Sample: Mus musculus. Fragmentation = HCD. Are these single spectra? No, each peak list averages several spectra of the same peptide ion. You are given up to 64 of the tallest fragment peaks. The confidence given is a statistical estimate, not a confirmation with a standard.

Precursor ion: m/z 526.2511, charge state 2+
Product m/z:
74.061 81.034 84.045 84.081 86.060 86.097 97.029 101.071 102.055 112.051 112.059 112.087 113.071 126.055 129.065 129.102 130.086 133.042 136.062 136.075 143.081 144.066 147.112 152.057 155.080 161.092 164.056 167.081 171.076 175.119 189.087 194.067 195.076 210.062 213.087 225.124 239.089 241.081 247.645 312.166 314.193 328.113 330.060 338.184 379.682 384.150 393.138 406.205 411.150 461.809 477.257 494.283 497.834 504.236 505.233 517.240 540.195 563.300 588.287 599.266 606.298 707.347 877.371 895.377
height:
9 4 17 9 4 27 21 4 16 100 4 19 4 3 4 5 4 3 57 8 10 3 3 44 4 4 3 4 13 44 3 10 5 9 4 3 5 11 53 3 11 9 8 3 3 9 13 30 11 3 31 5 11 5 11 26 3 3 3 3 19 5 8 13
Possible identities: {"RC[+57.0215]EESKSR": "90%"}
Molecular formula: C39H70N16O16S
From protein: Protein TOPAZ1 (Topaz1, E5FYH1)
Residues: 1581-1588
Residues whose order the peaks leave open: C2-E3, E4-S7
Assignments: 175.12 y_1, 606.30 y_5, 895.38 y_7, 877.37 b_7, 588.29 y_5-H2O, 517.24 p-H2O++, 84.05 E-H2O immonium, 84.08 K-NH3 immonium, 102.06 E immonium, 112.09 R-NH3 immonium, 133.04 C(cam) immonium